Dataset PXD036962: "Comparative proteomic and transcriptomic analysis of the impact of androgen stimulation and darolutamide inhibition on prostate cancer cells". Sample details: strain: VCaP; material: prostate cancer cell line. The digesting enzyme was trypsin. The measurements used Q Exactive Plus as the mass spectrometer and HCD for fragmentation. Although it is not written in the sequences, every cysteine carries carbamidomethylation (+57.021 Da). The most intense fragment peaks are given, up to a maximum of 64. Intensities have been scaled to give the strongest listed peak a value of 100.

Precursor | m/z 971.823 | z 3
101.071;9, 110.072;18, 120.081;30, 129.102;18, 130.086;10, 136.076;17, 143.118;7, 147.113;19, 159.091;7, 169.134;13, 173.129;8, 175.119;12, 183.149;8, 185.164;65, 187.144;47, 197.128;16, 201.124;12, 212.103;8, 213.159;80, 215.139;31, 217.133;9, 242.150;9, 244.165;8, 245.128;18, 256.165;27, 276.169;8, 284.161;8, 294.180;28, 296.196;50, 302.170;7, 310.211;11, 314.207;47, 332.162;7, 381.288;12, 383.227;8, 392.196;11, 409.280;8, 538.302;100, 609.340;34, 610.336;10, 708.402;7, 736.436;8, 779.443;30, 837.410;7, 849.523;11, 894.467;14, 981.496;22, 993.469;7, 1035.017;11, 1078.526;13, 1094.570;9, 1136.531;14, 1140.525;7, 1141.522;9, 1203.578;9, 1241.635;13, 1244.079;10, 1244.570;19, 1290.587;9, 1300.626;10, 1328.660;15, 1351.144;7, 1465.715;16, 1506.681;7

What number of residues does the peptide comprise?
26 residues long.

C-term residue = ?
The residue is lysine (K).

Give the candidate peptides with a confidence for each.
VLTLSEDSPYETLHSFISN[Deamidated]AVAPFFK
Estimated confidence: 0.99

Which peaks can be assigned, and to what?
147.113: y1 +K; 294.180: y2 +F; 538.302: y4 +PF; 609.340: y5 +A; 708.402: y6 +V; 779.443: y7 +A; 894.467: y8 +N[Deamidated]; 981.496: y9 +S; 1094.570: y10 +I; 1241.635: y11 +F; 1328.660: y12 +S; 1465.715: y13 +H; 1035.017: y18²⁺; 1078.526: y19²⁺ +S; 1244.079: y22²⁺ +SED; 1300.626: y23²⁺ +L; 1351.144: y24²⁺ +T; 213.159: b2 +VL; 314.207: b3 +T; 129.102: y1-H2O; 130.086: y1-NH3; 276.169: y2-H2O; 296.196: b3-H2O; 409.280: b4-H2O; 185.164: a2; 173.129: int. LS-CO; 187.144: int. LT-CO; 197.128: int. LT-H2O; 201.124: int. LS; 215.139: int. LT; 217.133: int. PF-CO; 242.150: int. AVA; 245.128: int. PF; 284.161: int. TLS-H2O; 302.170: int. TLS; 392.196: int. PFF; 110.072: imm. H; 120.081: imm. F; 136.076: imm. Y; 1244.570: y22²⁺ iso1

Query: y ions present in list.
y1, y2, y4, y5, y6, y7, y8, y9, y10, y11, y12, y13, y18, y19, y22, y23 and y24.

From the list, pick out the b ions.
b2 and b3.